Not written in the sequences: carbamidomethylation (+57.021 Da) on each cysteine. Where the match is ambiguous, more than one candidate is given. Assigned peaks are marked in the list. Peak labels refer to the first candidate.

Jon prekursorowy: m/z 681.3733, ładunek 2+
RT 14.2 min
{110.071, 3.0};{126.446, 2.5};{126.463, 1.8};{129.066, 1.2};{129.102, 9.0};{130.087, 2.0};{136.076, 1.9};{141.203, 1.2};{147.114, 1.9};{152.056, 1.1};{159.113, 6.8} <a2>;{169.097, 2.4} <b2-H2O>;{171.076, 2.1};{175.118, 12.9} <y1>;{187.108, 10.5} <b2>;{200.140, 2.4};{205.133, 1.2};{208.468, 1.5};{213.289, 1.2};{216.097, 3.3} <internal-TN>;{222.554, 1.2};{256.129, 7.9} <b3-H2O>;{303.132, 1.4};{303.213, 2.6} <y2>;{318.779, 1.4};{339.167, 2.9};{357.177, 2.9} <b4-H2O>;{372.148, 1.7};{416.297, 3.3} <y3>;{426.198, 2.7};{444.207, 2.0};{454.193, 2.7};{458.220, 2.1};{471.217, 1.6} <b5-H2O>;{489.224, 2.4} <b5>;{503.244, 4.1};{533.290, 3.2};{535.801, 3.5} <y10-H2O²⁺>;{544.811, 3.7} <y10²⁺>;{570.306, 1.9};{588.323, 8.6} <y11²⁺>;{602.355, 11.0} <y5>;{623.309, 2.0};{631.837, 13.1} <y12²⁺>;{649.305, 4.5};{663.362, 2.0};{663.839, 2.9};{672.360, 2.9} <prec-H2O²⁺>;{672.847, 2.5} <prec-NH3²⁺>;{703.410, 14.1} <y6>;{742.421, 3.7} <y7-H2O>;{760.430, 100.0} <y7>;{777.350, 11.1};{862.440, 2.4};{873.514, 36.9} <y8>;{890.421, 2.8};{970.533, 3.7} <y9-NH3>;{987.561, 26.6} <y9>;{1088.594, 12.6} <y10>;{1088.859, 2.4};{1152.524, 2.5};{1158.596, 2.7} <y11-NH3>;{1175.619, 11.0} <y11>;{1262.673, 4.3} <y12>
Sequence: VSSTNLGTGEIKR
Reliability: high
Modified residues: none
Molecular formula: C56H100N18O21
Monoisotopic mass: 1360.7310 Da
Precursor mass error: +0.7 ppm
Cleavages seen: 11 of 12
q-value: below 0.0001
Organism: Sordaria macrospora
Order taken from the database: G9-E10

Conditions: Derived from Sordaria macrospora. Digestion protease: trypsin.